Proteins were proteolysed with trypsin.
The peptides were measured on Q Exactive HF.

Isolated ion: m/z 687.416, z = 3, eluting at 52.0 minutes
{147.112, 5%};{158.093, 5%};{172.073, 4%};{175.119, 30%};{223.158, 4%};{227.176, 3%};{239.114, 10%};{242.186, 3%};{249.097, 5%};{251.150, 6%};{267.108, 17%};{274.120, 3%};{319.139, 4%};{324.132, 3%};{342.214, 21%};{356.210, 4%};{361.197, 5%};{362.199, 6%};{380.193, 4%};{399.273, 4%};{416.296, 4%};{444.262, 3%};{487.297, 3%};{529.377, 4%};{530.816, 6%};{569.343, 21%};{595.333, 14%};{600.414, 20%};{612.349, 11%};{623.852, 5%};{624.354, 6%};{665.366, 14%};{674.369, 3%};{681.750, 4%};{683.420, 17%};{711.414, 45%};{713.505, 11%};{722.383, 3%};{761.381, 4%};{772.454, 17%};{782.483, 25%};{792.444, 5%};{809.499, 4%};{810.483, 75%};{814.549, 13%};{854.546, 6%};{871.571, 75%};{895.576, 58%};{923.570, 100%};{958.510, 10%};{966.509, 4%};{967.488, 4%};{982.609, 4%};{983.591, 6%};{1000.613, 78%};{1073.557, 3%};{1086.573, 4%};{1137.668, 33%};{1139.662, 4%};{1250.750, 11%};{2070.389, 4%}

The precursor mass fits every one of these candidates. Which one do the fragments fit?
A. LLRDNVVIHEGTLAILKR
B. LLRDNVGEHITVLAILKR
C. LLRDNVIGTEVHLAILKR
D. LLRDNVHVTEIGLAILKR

A, sequence LLRDNVVIHEGTLAILKR. Compare the matched b and y ions: 21 for A, 10 for B, 10 for C and 10 for D.

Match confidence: 99%
Fragment ions: {"y1-NH3": 158.093, "y1": 175.119, "b2": 227.176, "int HE-CO": 239.114, "int LK": 242.186, "int HE-H2O": 249.097, "int IH": 251.150, "int HE": 267.108, "int HEG": 324.132, "b6(2+)": 356.210, "int IHE": 380.193, "y3-NH3": 399.273, "y3": 416.296, "y4": 529.377, "b9(2+)": 530.816, "y10(2+)": 569.343, "b10(2+)": 595.333, "y5": 600.414, "b5": 612.349, "b11(2+)": 623.852, "b11(2+) 13C": 624.354, "b12-H2O(2+)": 665.366, "b12(2+)": 674.369, "precursor-NH3(3+)": 681.750, "a6": 683.420, "b6": 711.414, "y6": 713.505, "a7": 782.483, "b7": 810.483, "y7": 814.549, "y8-NH3": 854.546, "y8": 871.571, "a8": 895.576, "b8": 923.570, "y9-H2O": 982.609, "y9-NH3": 983.591, "y9": 1000.613, "y10": 1137.668, "y11": 1250.750}